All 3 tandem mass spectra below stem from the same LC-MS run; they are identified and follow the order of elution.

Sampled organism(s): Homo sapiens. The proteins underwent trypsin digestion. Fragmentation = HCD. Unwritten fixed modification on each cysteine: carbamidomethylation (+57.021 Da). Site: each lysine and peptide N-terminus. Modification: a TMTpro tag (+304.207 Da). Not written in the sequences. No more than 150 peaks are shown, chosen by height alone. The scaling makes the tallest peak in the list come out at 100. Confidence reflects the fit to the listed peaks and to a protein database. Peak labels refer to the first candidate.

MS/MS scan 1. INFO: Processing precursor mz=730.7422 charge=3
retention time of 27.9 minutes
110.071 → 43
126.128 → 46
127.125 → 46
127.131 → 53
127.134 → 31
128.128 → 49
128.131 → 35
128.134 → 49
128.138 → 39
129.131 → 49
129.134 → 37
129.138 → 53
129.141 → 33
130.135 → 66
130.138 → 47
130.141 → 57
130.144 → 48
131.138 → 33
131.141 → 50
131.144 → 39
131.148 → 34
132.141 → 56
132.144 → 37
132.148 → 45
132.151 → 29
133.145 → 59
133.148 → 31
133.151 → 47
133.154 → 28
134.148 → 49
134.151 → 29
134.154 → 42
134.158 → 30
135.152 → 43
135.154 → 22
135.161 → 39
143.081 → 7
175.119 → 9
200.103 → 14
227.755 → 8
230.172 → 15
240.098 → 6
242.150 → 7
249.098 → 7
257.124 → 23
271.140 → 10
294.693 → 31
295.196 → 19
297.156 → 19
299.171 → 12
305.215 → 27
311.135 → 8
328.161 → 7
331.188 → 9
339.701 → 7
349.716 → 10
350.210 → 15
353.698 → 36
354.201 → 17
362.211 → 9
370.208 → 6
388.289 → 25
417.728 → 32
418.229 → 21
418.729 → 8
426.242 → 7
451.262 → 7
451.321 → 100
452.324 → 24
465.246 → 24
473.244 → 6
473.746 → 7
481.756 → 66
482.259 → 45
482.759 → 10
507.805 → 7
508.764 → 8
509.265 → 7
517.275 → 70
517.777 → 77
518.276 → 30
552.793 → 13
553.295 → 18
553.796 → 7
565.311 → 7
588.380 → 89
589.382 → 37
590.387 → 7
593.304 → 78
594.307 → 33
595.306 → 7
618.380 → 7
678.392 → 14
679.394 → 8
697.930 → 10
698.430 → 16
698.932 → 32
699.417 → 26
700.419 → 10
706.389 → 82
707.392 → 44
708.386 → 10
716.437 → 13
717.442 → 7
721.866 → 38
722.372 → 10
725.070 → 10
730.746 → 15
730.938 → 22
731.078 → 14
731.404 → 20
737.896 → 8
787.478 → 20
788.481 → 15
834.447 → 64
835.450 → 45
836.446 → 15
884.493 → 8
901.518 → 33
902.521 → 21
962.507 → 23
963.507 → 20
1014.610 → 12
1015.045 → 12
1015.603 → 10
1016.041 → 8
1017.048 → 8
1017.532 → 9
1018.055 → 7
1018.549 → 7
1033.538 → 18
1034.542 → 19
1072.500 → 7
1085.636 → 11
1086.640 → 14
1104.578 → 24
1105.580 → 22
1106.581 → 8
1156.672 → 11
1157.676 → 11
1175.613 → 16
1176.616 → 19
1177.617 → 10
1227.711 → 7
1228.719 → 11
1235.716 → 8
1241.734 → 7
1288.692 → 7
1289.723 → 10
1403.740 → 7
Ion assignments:
| m/z | ion |
|---|---|
| 451.321 | y1 |
| 588.380 | y2 |
| 294.693 | y2^2 |
| 716.437 | y3 |
| 787.478 | y4 |
| 901.518 | y5 |
| 451.262 | y5^2 |
| 1014.610 | y6 |
| 507.805 | y6^2 |
| 1085.636 | y7 |
| 1156.672 | y8 |
| 1227.711 | y9 |
| 678.392 | y10^2 |
| 465.246 | b1 |
| 593.304 | b2 |
| 706.389 | b3 |
| 834.447 | b4 |
| 962.507 | b5 |
| 1033.538 | b6 |
| 1104.578 | b7 |
| 1175.613 | b8 |
| 1288.692 | b9 |
| 698.430 | y3-H2O |
| 699.417 | y3-NH3 |
| 350.210 | y3-NH3^2 |
| 884.493 | y5-NH3 |
| 565.311 | a2 |
| 143.081 | internal-AA |
| 200.103 | internal-QA |
| 242.150 | internal-QL |
| 257.124 | internal-QQ |
| 271.140 | internal-QAA |
| 299.171 | internal-ALN |
| 328.161 | internal-QQA |
| 370.208 | internal-QLQ |
| 110.071 | H immonium |
| 305.215 | intact tag |
| 126.128 | reporter ion |
| 127.125 | reporter ion |
| 127.131 | reporter ion |
| 127.134 | reporter ion |
| 128.128 | reporter ion |
| 128.131 | reporter ion |
| 128.134 | reporter ion |
| 128.138 | reporter ion |
| 129.131 | reporter ion |
| 129.134 | reporter ion |
| 129.138 | reporter ion |
| 129.141 | reporter ion |
| 130.135 | reporter ion |
| 130.138 | reporter ion |
| 130.141 | reporter ion |
| 130.144 | reporter ion |
| 131.138 | reporter ion |
| 131.141 | reporter ion |
| 131.144 | reporter ion |
| 131.148 | reporter ion |
| 132.141 | reporter ion |
| 132.144 | reporter ion |
| 132.148 | reporter ion |
| 132.151 | reporter ion |
| 133.145 | reporter ion |
| 133.148 | reporter ion |
| 133.151 | reporter ion |
| 133.154 | reporter ion |
| 134.148 | reporter ion |
| 134.151 | reporter ion |
| 134.154 | reporter ion |
| 134.158 | reporter ion |
| 135.152 | reporter ion |
| 135.154 | reporter ion |
| 135.161 | reporter ion |
| 295.196 | y2^2 isotope |
| 452.324 | y1 isotope |
| 589.382 | y2 isotope |
| 590.387 | y2 2nd isotope |
| 594.307 | b2 isotope |
| 595.306 | b2 2nd isotope |
| 700.419 | y3-NH3 isotope |
| 707.392 | b3 isotope |
| 717.442 | y3 isotope |
| 788.481 | y4 isotope |
| 835.450 | b4 isotope |
| 836.446 | b4 2nd isotope |
| 902.521 | y5 isotope |
| 963.507 | b5 isotope |
| 1034.542 | b6 isotope |
| 1086.640 | y7 isotope |
| 1105.580 | b7 isotope |
| 1106.581 | b7 2nd isotope |
| 1157.676 | y8 isotope |
| 1176.616 | b8 isotope |
| 1177.617 | b8 2nd isotope |
| 1228.719 | y9 isotope |
Call: CQLQQAAALNAQHK selected as M+1 (prob. 0.99)
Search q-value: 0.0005

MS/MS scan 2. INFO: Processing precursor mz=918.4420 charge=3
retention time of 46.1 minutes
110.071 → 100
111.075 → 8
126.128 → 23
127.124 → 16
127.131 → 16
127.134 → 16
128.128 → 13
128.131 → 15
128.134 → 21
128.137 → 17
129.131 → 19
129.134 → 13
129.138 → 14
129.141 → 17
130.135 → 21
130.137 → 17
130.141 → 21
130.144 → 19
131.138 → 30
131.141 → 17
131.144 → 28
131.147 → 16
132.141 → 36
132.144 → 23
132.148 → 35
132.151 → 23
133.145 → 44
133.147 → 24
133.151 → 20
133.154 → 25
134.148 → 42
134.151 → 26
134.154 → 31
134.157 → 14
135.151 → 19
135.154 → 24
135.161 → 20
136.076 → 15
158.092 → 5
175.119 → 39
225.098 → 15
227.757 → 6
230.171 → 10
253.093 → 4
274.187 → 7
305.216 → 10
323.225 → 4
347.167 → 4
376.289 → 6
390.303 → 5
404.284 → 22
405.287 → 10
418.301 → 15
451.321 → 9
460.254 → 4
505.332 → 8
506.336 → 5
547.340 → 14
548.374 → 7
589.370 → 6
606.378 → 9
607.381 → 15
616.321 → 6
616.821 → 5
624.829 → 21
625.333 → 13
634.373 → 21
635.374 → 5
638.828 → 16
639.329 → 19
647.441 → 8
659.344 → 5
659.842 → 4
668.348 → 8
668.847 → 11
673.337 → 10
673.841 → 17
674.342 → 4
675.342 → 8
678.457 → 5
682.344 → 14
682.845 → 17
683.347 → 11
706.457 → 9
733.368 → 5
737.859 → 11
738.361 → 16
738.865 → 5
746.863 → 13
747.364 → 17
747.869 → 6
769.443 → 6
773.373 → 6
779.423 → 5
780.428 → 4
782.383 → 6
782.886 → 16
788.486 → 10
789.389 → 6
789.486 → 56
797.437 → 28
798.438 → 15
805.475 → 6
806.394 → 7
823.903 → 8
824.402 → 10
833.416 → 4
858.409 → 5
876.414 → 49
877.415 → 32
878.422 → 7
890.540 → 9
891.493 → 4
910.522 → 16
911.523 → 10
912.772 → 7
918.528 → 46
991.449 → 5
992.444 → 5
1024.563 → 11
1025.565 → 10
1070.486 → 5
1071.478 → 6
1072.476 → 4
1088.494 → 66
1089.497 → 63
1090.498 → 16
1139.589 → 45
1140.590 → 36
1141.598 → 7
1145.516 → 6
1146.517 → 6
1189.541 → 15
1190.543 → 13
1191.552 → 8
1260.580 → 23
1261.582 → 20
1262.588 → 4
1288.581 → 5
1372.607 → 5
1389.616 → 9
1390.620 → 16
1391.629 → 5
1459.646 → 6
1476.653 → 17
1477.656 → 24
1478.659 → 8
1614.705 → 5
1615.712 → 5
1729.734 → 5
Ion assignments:
| m/z | ion |
|---|---|
| 175.119 | y1 |
| 347.167 | y3 |
| 460.254 | y4 |
| 675.342 | y7 |
| 789.389 | y8 |
| 876.414 | y9 |
| 991.449 | y10 |
| 1088.494 | y11 |
| 1189.541 | y12 |
| 1260.580 | y13 |
| 1389.616 | y14 |
| 1476.653 | y15 |
| 418.301 | b1 |
| 547.340 | b2 |
| 634.373 | b3 |
| 797.437 | b4 |
| 910.522 | b5 |
| 1024.563 | b6 |
| 1139.589 | b7 |
| 638.828 | b8^2 |
| 682.344 | b9^2 |
| 746.863 | b10^2 |
| 782.383 | b11^2 |
| 158.092 | y1-NH3 |
| 858.409 | y9-H2O |
| 1070.486 | y11-H2O |
| 1071.478 | y11-NH3 |
| 1372.607 | y14-NH3 |
| 779.423 | b4-H2O |
| 673.337 | b9-H2O^2 |
| 737.859 | b10-H2O^2 |
| 773.373 | b11-H2O^2 |
| 823.903 | b12-H2O^2 |
| 824.402 | b12-NH3^2 |
| 390.303 | a1 |
| 606.378 | a3 |
| 769.443 | a4 |
| 225.098 | internal-HS |
| 253.093 | internal-DH |
| 110.071 | H immonium |
| 136.076 | Y immonium |
| 305.216 | intact tag |
| 126.128 | reporter ion |
| 127.124 | reporter ion |
| 127.131 | reporter ion |
| 127.134 | reporter ion |
| 128.128 | reporter ion |
| 128.131 | reporter ion |
| 128.134 | reporter ion |
| 128.137 | reporter ion |
| 129.131 | reporter ion |
| 129.134 | reporter ion |
| 129.138 | reporter ion |
| 129.141 | reporter ion |
| 130.135 | reporter ion |
| 130.137 | reporter ion |
| 130.141 | reporter ion |
| 130.144 | reporter ion |
| 131.138 | reporter ion |
| 131.141 | reporter ion |
| 131.144 | reporter ion |
| 131.147 | reporter ion |
| 132.141 | reporter ion |
| 132.144 | reporter ion |
| 132.148 | reporter ion |
| 132.151 | reporter ion |
| 133.145 | reporter ion |
| 133.147 | reporter ion |
| 133.151 | reporter ion |
| 133.154 | reporter ion |
| 134.148 | reporter ion |
| 134.151 | reporter ion |
| 134.154 | reporter ion |
| 134.157 | reporter ion |
| 135.151 | reporter ion |
| 135.154 | reporter ion |
| 135.161 | reporter ion |
| 111.075 | H immonium isotope |
| 607.381 | a3 isotope |
| 635.374 | b3 isotope |
| 639.329 | b8^2 isotope |
| 673.841 | b9-H2O^2 isotope |
| 674.342 | b9-H2O^2 2nd isotope |
| 682.845 | b9^2 isotope |
| 683.347 | b9^2 2nd isotope |
| 738.361 | b10-H2O^2 isotope |
| 738.865 | b10-H2O^2 2nd isotope |
| 747.364 | b10^2 isotope |
| 747.869 | b10^2 2nd isotope |
| 780.428 | b4-H2O isotope |
| 782.886 | b11^2 isotope |
| 798.438 | b4 isotope |
| 877.415 | y9 isotope |
| 878.422 | y9 2nd isotope |
| 911.523 | b5 isotope |
| 992.444 | y10 isotope |
| 1025.565 | b6 isotope |
| 1072.476 | y11-NH3 isotope |
| 1089.497 | y11 isotope |
| 1090.498 | y11 2nd isotope |
| 1140.590 | b7 isotope |
| 1141.598 | b7 2nd isotope |
| 1190.543 | y12 isotope |
| 1191.552 | y12 2nd isotope |
| 1261.582 | y13 isotope |
| 1262.588 | y13 2nd isotope |
| 1390.620 | y14 isotope |
| 1391.629 | y14 2nd isotope |
| 1477.656 | y15 isotope |
| 1478.659 | y15 2nd isotope |
Call: IESYLNDHSEATPDSNGSALGDR selected as M+1 (prob. 0.99)
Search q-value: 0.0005

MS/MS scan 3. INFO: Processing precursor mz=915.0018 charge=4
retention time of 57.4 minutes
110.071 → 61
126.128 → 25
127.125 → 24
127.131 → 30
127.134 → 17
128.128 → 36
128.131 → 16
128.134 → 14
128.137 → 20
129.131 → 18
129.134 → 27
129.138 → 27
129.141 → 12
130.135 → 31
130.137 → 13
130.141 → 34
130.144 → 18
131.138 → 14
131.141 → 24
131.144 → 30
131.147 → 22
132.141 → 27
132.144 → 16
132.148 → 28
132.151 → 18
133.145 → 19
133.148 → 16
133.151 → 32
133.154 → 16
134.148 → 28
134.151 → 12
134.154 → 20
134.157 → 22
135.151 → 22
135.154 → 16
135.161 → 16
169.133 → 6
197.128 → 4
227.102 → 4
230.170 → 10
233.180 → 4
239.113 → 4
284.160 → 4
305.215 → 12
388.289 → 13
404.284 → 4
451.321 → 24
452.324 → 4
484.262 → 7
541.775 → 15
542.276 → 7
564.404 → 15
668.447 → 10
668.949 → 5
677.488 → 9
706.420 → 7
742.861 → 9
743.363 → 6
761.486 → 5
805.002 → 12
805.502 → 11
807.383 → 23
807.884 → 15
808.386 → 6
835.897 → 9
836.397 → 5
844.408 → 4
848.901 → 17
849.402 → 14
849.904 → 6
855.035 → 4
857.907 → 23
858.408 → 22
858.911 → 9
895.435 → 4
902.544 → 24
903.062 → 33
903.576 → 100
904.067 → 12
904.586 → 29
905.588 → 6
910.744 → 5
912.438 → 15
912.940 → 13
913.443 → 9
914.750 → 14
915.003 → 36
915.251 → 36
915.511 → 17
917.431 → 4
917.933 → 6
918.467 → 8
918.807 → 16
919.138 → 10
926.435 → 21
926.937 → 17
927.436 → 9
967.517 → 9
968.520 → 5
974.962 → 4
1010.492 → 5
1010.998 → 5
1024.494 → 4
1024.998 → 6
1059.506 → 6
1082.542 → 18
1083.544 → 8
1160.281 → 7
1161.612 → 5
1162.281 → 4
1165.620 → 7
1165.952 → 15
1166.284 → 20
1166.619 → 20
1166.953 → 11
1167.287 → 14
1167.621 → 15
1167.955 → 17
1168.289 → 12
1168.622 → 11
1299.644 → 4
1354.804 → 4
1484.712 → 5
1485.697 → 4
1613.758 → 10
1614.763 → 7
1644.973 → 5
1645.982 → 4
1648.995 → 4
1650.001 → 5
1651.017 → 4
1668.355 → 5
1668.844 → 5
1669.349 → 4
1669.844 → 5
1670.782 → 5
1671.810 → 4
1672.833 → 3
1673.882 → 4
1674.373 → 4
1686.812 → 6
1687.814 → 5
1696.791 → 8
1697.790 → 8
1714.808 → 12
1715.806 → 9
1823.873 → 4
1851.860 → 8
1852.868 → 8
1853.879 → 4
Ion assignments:
| m/z | ion |
|---|---|
| 451.321 | y1 |
| 564.404 | y2 |
| 677.488 | y3 |
| 903.576 | y5 |
| 668.447 | y6^2 |
| 761.486 | y7^2 |
| 805.002 | y8^2 |
| 903.062 | y10^2 |
| 404.284 | b1 |
| 967.517 | b5 |
| 484.262 | b5^2 |
| 1082.542 | b6 |
| 541.775 | b6^2 |
| 1484.712 | b10 |
| 742.861 | b10^2 |
| 1613.758 | b11 |
| 807.383 | b11^2 |
| 1714.808 | b12 |
| 857.907 | b12^2 |
| 1851.860 | b13 |
| 926.435 | b13^2 |
| 974.962 | b14^2 |
| 1024.494 | b15^2 |
| 918.467 | b18^3 |
| 706.420 | b3-NH3 |
| 1696.791 | b12-H2O |
| 848.901 | b12-H2O^2 |
| 917.431 | b13-H2O^2 |
| 1059.506 | b16-NH3^2 |
| 1686.812 | a12 |
| 1823.873 | a13 |
| 914.750 | parent^4 |
| 169.133 | internal-PV-CO |
| 197.128 | internal-PV |
| 227.102 | internal-PE |
| 239.113 | internal-TH |
| 284.160 | internal-PVS |
| 902.544 | internal-PVSWK |
| 110.071 | H immonium |
| 305.215 | intact tag |
| 126.128 | reporter ion |
| 127.125 | reporter ion |
| 127.131 | reporter ion |
| 127.134 | reporter ion |
| 128.128 | reporter ion |
| 128.131 | reporter ion |
| 128.134 | reporter ion |
| 128.137 | reporter ion |
| 129.131 | reporter ion |
| 129.134 | reporter ion |
| 129.138 | reporter ion |
| 129.141 | reporter ion |
| 130.135 | reporter ion |
| 130.137 | reporter ion |
| 130.141 | reporter ion |
| 130.144 | reporter ion |
| 131.138 | reporter ion |
| 131.141 | reporter ion |
| 131.144 | reporter ion |
| 131.147 | reporter ion |
| 132.141 | reporter ion |
| 132.144 | reporter ion |
| 132.148 | reporter ion |
| 132.151 | reporter ion |
| 133.145 | reporter ion |
| 133.148 | reporter ion |
| 133.151 | reporter ion |
| 133.154 | reporter ion |
| 134.148 | reporter ion |
| 134.151 | reporter ion |
| 134.154 | reporter ion |
| 134.157 | reporter ion |
| 135.151 | reporter ion |
| 135.154 | reporter ion |
| 135.161 | reporter ion |
| 452.324 | y1 isotope |
| 542.276 | b6^2 isotope |
| 668.949 | y6^2 isotope |
| 743.363 | b10^2 isotope |
| 805.502 | y8^2 isotope |
| 807.884 | b11^2 isotope |
| 808.386 | b11^2 2nd isotope |
| 849.402 | b12-H2O^2 isotope |
| 849.904 | b12-H2O^2 2nd isotope |
| 858.408 | b12^2 isotope |
| 858.911 | b12^2 2nd isotope |
| 904.586 | y5 isotope |
| 905.588 | y5 2nd isotope |
| 915.003 | parent^4 isotope |
| 915.251 | parent^4 2nd isotope |
| 917.933 | b13-H2O^2 isotope |
| 918.807 | b18^3 isotope |
| 919.138 | b18^3 2nd isotope |
| 926.937 | b13^2 isotope |
| 927.436 | b13^2 2nd isotope |
| 968.520 | b5 isotope |
| 1024.998 | b15^2 isotope |
| 1083.544 | b6 isotope |
| 1614.763 | b11 isotope |
| 1687.814 | a12 isotope |
| 1697.790 | b12-H2O isotope |
| 1715.806 | b12 isotope |
| 1852.868 | b13 isotope |
| 1853.879 | b13 2nd isotope |
Call: VYREDDTATEETHPVSWKPEIIK selected as M+1 (prob. 0.99)
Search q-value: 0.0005